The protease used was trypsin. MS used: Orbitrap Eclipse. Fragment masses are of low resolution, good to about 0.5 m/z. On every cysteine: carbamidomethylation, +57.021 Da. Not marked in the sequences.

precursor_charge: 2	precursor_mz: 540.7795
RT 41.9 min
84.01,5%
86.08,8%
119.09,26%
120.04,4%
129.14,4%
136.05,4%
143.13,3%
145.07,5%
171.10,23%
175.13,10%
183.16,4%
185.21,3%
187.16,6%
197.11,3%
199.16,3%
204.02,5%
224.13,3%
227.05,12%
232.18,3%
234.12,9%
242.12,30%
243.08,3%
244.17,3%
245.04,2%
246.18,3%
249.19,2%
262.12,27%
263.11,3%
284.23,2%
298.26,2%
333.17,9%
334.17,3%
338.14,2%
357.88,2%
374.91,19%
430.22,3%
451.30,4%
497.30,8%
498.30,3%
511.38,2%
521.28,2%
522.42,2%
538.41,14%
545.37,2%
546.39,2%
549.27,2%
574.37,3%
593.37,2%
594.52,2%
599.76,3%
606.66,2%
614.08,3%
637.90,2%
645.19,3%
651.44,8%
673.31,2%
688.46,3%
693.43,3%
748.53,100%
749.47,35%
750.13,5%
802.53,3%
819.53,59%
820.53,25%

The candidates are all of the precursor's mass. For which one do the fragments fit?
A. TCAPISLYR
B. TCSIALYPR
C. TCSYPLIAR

Option A, TCAPISLYR.

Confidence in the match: 99%
Annotated peaks:
748.53: y(6)
819.53: y(7)
749.47: y(6) isotope
262.12: b(2)
820.53: y(7) isotope
374.91: y(6)(2+)
538.41: y(4)
175.13: y(1)
333.17: b(3)
234.12: a(2)
86.08: imm(L/I)
651.44: y(5)
136.05: imm(Y)
451.30: y(3)
244.17: b(2)-18
802.53: y(7)-17
430.22: b(4)
338.14: y(2)
521.28: y(4)-17